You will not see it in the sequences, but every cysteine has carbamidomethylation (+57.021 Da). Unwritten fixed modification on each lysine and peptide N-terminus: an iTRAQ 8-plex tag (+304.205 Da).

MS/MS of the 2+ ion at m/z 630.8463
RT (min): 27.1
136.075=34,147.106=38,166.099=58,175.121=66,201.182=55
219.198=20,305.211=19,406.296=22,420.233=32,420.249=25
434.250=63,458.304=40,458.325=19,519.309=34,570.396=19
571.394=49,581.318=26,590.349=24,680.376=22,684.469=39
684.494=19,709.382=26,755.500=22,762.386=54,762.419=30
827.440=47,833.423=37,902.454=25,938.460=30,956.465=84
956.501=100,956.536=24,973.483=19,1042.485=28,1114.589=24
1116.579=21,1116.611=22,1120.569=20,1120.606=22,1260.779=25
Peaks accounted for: 136.075 -> immonium Y, 175.121 -> y1, 305.211 -> intact tag, 434.250 -> b1, 581.318 -> b2, 680.376 -> y5, 709.382 -> b3, 827.440 -> y6, 956.465 -> b5-NH3, 973.483 -> b5
Candidate: EFQTYIR [almost certain]
Modified residues: only the fixed ones; Elemental formula: C51[13C]7H89N14[15N]O16; Mass error: -2.9 ppm; From protein: AP-3 complex subunit beta (AP3B2, A0ABI8A451); Position in protein: 487-493; Taxon: Felis catus; Order not shown by the fragments: T4-Y5

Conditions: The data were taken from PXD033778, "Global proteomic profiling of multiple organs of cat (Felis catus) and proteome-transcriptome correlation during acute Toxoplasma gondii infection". This one is from Felis catus. Conditions of this sample: time: 7 days post-infection. The proteins had been digested by trypsin. Instrument for these spectra: TripleTOF 5600.